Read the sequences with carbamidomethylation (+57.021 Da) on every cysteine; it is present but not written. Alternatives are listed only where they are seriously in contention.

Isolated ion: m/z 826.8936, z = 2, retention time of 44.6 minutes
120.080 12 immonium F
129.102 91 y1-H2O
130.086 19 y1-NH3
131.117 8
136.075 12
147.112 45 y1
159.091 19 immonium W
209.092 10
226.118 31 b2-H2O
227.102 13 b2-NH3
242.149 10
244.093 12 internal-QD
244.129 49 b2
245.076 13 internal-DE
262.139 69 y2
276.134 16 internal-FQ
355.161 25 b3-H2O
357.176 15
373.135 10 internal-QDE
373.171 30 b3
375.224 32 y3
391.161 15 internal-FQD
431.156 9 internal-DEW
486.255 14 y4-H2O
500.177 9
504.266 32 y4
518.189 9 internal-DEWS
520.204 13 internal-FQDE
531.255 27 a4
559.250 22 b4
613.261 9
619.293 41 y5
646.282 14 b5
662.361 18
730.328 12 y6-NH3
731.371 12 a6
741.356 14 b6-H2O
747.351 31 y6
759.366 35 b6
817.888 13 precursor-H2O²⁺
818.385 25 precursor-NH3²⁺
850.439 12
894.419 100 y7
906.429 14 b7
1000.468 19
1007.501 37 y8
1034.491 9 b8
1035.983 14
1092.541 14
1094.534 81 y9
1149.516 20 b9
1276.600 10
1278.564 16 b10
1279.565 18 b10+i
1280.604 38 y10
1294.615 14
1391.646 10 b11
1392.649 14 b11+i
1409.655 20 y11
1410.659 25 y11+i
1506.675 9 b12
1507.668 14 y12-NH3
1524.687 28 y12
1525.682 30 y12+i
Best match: KDEWSIFQDELDK - 99%
Elemental formula: C74H109N17O26
Monoisotopic mass: 1651.7730 Da
Precursor error: -0.2 ppm
Intensity explained: 88%
Cleavages seen: 12 of 12
Residues whose order the peaks leave open: none

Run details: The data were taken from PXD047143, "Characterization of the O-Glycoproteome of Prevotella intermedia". Sampled organism(s): Prevotella intermedia ATCC 25611 = DSM 20706. Recorded for this sample: strain: ATCC 25611. Proteins were proteolysed with trypsin. MS used: Orbitrap Fusion Lumos.